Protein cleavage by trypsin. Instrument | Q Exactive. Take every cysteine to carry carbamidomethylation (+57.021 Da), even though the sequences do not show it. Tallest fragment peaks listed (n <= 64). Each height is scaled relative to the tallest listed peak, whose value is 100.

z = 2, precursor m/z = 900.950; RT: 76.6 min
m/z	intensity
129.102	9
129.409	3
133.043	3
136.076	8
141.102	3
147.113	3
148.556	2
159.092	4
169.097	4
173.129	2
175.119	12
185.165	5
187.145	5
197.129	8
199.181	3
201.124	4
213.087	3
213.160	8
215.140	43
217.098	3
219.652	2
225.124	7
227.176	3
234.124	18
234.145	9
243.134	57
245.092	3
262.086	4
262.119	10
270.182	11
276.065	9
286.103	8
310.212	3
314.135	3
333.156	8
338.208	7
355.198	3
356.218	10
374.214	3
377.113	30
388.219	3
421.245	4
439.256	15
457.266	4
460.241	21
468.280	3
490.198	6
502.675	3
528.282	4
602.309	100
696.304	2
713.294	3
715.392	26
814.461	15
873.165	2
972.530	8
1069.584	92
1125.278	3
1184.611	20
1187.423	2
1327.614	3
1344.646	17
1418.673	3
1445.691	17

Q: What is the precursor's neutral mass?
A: With 1.00728 as the proton mass, (m/z − 1.00728) × 2 = 1799.885 Da.

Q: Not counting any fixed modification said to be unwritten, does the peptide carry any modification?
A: No, nothing to report.

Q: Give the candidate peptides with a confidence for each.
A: ELITCDPASVIPMAQR, almost certain

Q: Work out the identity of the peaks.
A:
133.043,immonium C(cam)
141.102,int. PA-CO
169.097,int. PA
175.119,y1
185.165,int. VI-CO
199.181,int. LI-CO
213.087,int. DP
213.160,int. VI
215.140,a2
225.124,b2-H2O
227.176,int. LI
243.134,b2
262.086,int. TC
276.065,int. CD
310.212,int. VIP
338.208,b3-H2O
355.198,int. PASV
356.218,b3
374.214,y3
377.113,int. TCD
439.256,b4-H2O
457.266,b4
468.280,int. PASVI
490.198,int. ITCD
602.309,y5
715.392,y6
814.461,y7
972.530,y9
1069.584,y10
1184.611,y11
1327.614,y12-NH3
1344.646,y12
1445.691,y13

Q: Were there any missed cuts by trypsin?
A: There are none.

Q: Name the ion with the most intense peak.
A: m/z 602.309 represents y5, namely the last 5 residues (PMAQR), charge 1+.

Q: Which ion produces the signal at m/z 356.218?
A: The annotation at m/z 356.218 is b3, which stands for the first 3 residues (ELI), charge 1+.

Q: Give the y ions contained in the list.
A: y1, y3, y5, y6, y7, y9, y10, y11, y12 and y13.